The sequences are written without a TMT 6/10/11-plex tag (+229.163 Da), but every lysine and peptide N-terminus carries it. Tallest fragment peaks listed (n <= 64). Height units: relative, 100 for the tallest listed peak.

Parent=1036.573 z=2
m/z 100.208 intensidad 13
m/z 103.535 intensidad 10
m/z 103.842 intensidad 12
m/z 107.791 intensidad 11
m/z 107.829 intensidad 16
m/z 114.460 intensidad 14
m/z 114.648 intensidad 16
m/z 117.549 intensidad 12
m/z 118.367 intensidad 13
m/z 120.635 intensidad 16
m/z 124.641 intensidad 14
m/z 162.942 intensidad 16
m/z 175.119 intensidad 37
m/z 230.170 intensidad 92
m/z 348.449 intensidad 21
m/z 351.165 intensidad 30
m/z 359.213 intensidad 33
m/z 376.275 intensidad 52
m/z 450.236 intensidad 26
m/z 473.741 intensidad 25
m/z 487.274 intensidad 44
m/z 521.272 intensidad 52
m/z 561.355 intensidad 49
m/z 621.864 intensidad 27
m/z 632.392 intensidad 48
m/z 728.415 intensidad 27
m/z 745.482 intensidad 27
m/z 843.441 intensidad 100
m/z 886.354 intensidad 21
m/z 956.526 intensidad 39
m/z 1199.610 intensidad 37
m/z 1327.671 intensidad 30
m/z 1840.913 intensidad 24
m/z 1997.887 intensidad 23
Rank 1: EQLQDLQDQIAGQK
Confidence: very strong, 99%
PTMs: only the fixed ones
Chemical formula: C83[13C]8H152N22[15N]2O30
Theoretical neutral mass: 2071.1315 Da
Cleavages seen: 10 of 13
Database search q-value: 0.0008
From protein: Golgin subfamily A member 5 (GOLGA5, A0A8C0T1M1)
Taxon: Canis lupus
Measured neutral mass: 2071.131 Da
Order not shown by the fragments: L3-Q4, Q7-D8, G12-Q13
Identified fragments: {"y1": 376.275, "y3": 561.355, "y4": 632.392, "y5": 745.482, "b1": 359.213, "b2": 487.274, "b4": 728.415, "b5": 843.441, "b6": 956.526, "b8": 1199.610, "b9": 1327.671, "cleaved tag": 230.170}

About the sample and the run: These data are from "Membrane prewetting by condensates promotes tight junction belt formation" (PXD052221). Sampled organism(s): Canis lupus familiaris. Proteins were digested with trypsin. Acquisition was done on Orbitrap Fusion Lumos.